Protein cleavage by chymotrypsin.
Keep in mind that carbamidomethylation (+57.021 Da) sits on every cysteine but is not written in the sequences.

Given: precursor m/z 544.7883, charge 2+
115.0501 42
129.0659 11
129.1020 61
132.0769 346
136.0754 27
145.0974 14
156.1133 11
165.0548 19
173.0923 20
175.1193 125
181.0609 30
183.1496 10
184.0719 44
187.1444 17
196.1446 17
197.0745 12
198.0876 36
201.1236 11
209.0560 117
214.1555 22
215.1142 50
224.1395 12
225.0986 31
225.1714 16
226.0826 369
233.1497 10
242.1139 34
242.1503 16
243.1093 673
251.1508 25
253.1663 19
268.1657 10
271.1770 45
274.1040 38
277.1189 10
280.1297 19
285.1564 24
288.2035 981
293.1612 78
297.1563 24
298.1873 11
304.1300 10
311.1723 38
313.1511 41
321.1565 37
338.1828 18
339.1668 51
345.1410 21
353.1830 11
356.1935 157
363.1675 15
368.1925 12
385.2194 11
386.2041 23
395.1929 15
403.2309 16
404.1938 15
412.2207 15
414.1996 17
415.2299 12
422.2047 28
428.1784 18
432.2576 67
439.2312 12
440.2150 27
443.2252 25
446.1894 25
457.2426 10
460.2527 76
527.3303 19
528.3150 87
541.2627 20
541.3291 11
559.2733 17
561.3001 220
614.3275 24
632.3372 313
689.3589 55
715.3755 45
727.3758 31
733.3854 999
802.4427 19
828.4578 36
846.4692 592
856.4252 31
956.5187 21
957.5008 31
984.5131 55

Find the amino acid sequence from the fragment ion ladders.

With a charge of 2+, the precursor at m/z 544.7883 amounts to 1087.562 Da as a neutral molecule.

y series, reading in from the C-terminus, initial value water plus a proton (19.018):
y1 175.1193: +156.1015 = R
y2 288.2035: +113.0842 = L/I
y3 403.2309: +115.0274 = D
y4 460.2527: +57.0218 = G
y5 561.3001: +101.0474 = T
y6 632.3372: +71.0371 = A
y7 733.3854: +101.0482 = T
y8 846.4692: +113.0838 = L/I
Remainder from the last y ion to MH+: 242.10 = a gap that fits N + Q (order open)

Starting from a proton (1.007), the b series reads from the N-terminus:
b2 243.1093: +242.1020 = a gap that fits N + Q (order open)
b3 356.1935: +113.0842 = L/I
b4 457.2426: +101.0491 = T

Sequence with mass gaps: [242.1020]LTATGDLR. L stands for leucine or isoleucine, which have the same mass.

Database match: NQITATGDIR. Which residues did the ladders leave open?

NQ weighs 242.102, for the gap of 242.1020.
The peptide's calculated mass is 1087.562 Da.

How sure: very high, 99%
Labelled peaks: int(TA-CO) at 145.0974 | int(TA) at 173.0923 | y1 at 175.1193 | int(QI-CO) at 214.1555 | a2 at 215.1142 | b2-H2O at 225.0986 | b2-NH3 at 226.0826 | int(QI) at 242.1503 | b2 at 243.1093 | y2-NH3 at 271.1770 | int(TGD) at 274.1040 | y2 at 288.2035 | b3-H2O at 338.1828 | b3-NH3 at 339.1668 | int(ATGD) at 345.1410 | b3 at 356.1935 | y3-H2O at 385.2194 | y3-NH3 at 386.2041 | y3 at 403.2309 | y8-NH3++ at 415.2299 | b4-H2O at 439.2312 | b4-NH3 at 440.2150 | y4-NH3 at 443.2252 | b4 at 457.2426 | y4 at 460.2527 | y5 at 561.3001 | y6-H2O at 614.3275 | y6 at 632.3372 | y7-H2O at 715.3755 | y7 at 733.3854 | y8-H2O at 828.4578 | y8 at 846.4692 | y9-H2O at 956.5187 | y9-NH3 at 957.5008